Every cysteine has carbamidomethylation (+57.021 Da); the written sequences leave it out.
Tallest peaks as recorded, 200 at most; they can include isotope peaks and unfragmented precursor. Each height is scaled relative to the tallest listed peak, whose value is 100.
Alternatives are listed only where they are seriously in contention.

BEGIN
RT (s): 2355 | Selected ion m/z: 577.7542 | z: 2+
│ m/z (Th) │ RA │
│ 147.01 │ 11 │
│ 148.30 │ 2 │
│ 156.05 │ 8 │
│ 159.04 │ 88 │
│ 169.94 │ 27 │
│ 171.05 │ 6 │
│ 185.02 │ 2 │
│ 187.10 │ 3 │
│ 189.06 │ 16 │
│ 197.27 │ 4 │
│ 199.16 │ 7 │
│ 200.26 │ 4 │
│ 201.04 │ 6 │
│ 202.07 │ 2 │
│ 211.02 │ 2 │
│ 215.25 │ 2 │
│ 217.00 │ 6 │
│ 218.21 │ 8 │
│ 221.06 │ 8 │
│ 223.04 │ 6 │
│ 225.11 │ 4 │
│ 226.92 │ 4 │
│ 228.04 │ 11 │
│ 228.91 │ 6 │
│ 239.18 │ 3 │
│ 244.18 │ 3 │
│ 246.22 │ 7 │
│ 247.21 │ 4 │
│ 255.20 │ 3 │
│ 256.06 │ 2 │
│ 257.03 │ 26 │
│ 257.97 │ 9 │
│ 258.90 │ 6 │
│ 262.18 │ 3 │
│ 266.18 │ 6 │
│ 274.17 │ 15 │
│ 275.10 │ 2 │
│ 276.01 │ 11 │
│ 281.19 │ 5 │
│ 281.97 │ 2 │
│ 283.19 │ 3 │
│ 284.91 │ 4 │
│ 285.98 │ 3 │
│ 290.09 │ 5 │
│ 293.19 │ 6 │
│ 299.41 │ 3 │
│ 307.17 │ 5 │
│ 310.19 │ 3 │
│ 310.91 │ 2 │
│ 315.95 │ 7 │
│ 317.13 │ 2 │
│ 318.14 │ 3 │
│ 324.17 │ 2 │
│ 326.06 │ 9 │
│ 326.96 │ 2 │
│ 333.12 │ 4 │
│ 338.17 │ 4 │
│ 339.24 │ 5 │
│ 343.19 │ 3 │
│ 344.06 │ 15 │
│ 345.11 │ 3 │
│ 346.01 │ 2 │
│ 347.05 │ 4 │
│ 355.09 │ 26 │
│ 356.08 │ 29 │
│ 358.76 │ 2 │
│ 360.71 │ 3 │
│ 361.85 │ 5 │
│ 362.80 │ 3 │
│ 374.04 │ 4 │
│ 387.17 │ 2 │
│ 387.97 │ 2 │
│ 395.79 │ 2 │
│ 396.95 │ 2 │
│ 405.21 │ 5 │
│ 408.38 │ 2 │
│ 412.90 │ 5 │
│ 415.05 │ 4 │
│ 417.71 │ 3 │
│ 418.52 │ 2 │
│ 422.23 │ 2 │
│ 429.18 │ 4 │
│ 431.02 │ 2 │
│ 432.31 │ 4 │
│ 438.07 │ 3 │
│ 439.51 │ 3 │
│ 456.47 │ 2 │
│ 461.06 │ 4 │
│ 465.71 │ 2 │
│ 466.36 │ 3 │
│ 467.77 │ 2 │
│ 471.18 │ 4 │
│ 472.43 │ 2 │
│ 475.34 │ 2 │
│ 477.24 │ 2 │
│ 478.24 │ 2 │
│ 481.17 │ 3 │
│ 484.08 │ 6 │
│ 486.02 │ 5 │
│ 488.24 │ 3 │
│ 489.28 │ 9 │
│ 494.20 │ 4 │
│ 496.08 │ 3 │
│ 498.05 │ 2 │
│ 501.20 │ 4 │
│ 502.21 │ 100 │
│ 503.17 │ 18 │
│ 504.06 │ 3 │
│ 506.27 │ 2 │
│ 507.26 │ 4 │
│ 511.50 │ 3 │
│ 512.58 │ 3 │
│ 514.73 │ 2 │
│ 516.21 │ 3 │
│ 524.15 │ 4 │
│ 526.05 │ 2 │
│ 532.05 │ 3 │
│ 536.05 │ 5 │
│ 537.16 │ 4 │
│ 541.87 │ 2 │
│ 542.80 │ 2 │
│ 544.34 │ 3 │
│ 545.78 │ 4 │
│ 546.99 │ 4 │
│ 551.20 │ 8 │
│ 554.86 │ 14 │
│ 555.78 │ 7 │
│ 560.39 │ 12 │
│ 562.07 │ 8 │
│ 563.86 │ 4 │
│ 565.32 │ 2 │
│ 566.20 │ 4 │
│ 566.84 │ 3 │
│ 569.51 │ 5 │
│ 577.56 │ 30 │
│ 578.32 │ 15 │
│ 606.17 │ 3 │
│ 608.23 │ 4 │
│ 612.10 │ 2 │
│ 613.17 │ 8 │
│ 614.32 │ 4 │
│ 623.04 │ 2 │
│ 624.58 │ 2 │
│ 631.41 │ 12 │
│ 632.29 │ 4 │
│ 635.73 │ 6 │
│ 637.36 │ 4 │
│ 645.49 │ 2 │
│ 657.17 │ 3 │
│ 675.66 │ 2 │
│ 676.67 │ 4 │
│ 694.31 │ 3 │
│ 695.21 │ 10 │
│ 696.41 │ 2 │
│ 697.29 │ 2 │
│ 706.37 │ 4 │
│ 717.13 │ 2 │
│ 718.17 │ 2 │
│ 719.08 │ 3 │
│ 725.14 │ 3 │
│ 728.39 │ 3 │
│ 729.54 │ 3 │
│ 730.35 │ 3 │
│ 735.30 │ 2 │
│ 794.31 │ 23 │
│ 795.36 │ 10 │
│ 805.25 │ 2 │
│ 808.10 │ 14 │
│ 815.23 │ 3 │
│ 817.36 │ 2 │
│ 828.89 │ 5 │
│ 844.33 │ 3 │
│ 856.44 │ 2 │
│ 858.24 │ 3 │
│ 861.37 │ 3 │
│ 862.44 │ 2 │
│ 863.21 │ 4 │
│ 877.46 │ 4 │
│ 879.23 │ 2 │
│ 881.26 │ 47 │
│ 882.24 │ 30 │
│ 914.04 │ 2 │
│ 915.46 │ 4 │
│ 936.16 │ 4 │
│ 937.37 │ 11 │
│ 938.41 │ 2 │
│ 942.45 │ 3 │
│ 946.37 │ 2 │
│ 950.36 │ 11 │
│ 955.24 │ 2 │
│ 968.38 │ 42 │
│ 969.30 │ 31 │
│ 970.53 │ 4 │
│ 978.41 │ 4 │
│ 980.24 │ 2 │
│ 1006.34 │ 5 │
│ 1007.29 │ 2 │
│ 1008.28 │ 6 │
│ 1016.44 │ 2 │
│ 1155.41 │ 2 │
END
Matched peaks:
147.01  y1
274.17  b2
276.01  y2
333.12  a3
405.21  y3
502.21  y4
503.17  y4 isotope
524.15  b4
631.41  y5
632.29  y5 isotope
794.31  y6
795.36  y6 isotope
879.23  b7
881.26  y7
882.24  y7 isotope
950.36  y8-18
968.38  y8
969.30  y8 isotope
1008.28  b8
Leading candidate: WSSYEPEEK, almost certain
Modified residues: none; Theoretical neutral mass: 1153.4928 Da; Source protein: Metallo-beta-lactamase domain protein (HMPREF0389_01463, D6GTM5); Species: Filifactor alocis; Residues the ladder does not order: none

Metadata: Biological source: Filifactor alocis. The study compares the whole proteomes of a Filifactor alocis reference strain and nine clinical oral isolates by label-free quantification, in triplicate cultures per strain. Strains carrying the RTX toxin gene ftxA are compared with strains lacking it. Experimental condition: material: cells; medium: fastidious anaerobe agar; time: 3 days; extract: tryptic digest (PreOmics iST). Protein cleavage by trypsin. Instrument: Orbitrap Fusion (fragmentation by HCD). Fragment m/z values are accurate only to about 0.5.